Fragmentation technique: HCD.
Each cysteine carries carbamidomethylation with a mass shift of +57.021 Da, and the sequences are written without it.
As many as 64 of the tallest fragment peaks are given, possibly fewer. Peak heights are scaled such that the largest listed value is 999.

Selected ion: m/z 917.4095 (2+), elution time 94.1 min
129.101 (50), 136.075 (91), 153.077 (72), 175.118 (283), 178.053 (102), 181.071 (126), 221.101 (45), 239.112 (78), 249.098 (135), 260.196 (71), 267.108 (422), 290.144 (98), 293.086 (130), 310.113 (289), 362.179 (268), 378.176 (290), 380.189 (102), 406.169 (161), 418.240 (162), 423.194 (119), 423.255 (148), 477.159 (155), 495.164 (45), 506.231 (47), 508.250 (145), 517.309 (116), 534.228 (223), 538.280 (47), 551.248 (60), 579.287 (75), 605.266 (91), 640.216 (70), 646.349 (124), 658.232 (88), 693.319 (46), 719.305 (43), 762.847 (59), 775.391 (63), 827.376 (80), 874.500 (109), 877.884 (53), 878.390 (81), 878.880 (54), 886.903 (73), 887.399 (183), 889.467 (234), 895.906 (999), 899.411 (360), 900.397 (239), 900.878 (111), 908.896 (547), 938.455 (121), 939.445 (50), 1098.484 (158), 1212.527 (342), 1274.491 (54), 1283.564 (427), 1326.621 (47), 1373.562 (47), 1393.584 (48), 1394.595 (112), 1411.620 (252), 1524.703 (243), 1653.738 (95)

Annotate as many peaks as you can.
175.118 = y1, 290.144 = y2, 418.240 = y3, 517.309 = y4, 646.349 = y5, 775.391 = y6, 938.455 = y7, 1098.484 = y8, 1212.527 = y9, 1283.564 = y10, 1411.620 = y11, 1524.703 = y12, 1653.738 = y13, 827.376 = y13++, 181.071 = b1, 310.113 = b2, 423.194 = b3, 1394.595 = y11-NH3, 534.228 = b4-NH3, 605.266 = b5-NH3, 719.305 = b6-NH3, 153.077 = a1, 908.896 = precursor-NH3++, 136.075 = imm Y

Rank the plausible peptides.
[Carbamyl]-HELQANCYEEVKDR
Estimated confidence: very high, 99%

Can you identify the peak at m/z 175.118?
m/z 175.118 = y1; the last residue (R), charge 1+.

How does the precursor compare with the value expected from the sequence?
Calc. m/z 917.4129, error -3.7 ppm.

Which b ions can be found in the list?
b1, b2 and b3.